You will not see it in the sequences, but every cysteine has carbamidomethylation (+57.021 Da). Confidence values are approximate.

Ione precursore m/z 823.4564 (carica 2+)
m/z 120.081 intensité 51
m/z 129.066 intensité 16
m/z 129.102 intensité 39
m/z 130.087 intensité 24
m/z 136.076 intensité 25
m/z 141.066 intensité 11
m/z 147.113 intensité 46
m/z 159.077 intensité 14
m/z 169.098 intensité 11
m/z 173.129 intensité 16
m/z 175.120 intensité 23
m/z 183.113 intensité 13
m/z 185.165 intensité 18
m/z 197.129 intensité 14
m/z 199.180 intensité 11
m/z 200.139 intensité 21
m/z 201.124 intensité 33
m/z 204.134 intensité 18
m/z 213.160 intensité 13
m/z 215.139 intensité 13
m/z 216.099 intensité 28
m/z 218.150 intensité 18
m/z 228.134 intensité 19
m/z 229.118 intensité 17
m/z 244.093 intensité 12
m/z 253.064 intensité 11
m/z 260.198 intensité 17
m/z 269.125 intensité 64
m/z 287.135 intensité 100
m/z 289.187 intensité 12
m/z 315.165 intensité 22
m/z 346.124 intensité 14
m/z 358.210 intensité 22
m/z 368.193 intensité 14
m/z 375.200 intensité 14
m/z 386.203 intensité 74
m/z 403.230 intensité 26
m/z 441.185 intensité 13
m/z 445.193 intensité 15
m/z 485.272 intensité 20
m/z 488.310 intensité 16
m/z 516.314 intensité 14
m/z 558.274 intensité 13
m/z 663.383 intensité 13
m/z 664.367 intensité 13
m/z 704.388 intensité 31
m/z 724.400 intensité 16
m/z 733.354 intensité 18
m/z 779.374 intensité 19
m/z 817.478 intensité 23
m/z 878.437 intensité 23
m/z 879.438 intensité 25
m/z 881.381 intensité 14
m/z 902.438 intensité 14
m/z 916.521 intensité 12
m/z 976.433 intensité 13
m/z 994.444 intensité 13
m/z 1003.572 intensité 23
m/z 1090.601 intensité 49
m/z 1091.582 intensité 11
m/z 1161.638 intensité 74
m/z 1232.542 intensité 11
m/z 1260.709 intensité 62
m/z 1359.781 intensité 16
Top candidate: ASQVVASSVISEEVLK - confident, 99%
PTMs: none
Mass error: +2.9 ppm
Bonds covered: 11 of 15
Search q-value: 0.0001
From protein: TPR_REGION domain-containing protein (CELE_D2005.4, Q93410)
Peak identities: [(287.135, "b3+"), (386.203, "b4+"), (1161.638, "y11+"), (269.125, "b3-H2O+"), (1260.709, "y12+"), (1090.601, "y10+"), (147.113, "y1+"), (129.102, "y1-H2O+"), (201.124, "IS internal"), (704.388, "y6+"), (216.099, "SQ internal"), (130.087, "y1-NH3+"), (817.478, "y7+"), (1003.572, "y9+"), (358.210, "a4+"), (315.165, "SQV internal"), (200.139, "QV-CO internal"), (485.272, "b5+"), (228.134, "QV internal"), (185.165, "VI-CO internal"), (229.118, "EV internal"), (260.198, "y2+"), (173.129, "IS-CO internal"), (1359.781, "y13+"), (488.310, "y4+"), (445.193, "SEEV internal"), (368.193, "b4-H2O+"), (346.124, "SEE internal"), (159.077, "b2+"), (213.160, "VI internal"), (183.113, "IS-H2O internal"), (141.066, "b2-H2O+")]

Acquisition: Organisms in this study: Caenorhabditis elegans and Homo sapiens. Protease for the digest: trypsin. For these measurements the instrument was Q Exactive HF and fragmentation was done by HCD.